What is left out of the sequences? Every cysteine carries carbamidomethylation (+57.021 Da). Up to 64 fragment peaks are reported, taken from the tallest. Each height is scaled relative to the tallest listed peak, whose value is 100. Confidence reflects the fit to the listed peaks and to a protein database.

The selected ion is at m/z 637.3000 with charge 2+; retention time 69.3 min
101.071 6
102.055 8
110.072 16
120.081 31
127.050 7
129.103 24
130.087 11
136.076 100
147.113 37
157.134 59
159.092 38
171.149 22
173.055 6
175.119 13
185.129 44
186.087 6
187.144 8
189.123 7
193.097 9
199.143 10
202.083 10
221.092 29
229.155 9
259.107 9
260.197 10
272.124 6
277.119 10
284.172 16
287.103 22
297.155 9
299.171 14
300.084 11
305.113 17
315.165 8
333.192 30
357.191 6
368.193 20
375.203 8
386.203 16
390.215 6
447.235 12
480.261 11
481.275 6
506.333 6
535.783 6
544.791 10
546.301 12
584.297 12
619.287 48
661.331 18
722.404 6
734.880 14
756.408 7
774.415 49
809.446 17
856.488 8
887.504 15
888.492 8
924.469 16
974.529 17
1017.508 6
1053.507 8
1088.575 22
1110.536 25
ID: YGEDSTDFVLK
Match confidence: high, 99%
PTMs: none
Bonds covered: 8 of 10
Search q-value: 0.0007
Protein's organism: Pristionchus pacificus
Neutral mass: 1272.585 Da
Annotated peaks: 147.113 is y1, 260.197 is y2, 506.333 is y4, 722.404 is y6, 809.446 is y7, 924.469 is y8, 1053.507 is y9, 1110.536 is y10, 221.092 is b2, 129.103 is y1-H2O, 130.087 is y1-NH3, 193.097 is a2, 102.055 is imm E, 120.081 is imm F, 136.076 is imm Y

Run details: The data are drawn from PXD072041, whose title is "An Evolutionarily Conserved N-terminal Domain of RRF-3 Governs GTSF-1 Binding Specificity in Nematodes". The study covers Caenorhabditis briggsae and Pristionchus pacificus. Conditions of this sample: material: whole animals (gravid adults); genotype: wild type; treatment: IgG control (rabbit IgG); time: adult; extract: immunoprecipitation. Digested with trypsin. Tandem mass spectra were obtained on Q Exactive Plus by means of HCD fragmentation.